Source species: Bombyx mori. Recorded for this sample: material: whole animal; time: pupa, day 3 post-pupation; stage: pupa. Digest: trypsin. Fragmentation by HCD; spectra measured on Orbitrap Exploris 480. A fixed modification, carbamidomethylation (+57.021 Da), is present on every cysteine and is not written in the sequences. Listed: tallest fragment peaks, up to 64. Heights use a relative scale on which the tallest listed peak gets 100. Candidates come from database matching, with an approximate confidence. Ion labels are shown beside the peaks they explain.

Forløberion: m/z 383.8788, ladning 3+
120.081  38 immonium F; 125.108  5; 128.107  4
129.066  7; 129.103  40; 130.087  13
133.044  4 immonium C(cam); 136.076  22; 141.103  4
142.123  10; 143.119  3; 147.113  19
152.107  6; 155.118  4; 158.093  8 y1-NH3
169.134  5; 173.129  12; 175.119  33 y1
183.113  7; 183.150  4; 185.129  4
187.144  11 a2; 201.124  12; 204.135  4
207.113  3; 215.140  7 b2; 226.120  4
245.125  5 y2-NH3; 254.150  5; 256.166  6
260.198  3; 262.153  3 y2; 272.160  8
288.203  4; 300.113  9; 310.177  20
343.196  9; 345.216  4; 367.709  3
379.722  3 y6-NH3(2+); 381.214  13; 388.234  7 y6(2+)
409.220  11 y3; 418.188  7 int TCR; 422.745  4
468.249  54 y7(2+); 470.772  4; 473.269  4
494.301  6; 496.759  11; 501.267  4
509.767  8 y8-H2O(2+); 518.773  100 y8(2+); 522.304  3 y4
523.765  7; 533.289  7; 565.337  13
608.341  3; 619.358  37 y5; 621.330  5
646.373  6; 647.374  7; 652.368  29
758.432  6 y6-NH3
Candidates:
- LTCRPIFSR | firm
Elemental formula: C50H84N16O13S
Calculated monoisotopic mass: 1148.6124 Da
Precursor error: +1.8 ppm
Intensity explained: 47%
Protein's organism: Bombyx mori
Precursor neutral mass: 1148.615 Da
Order not shown by the fragments: none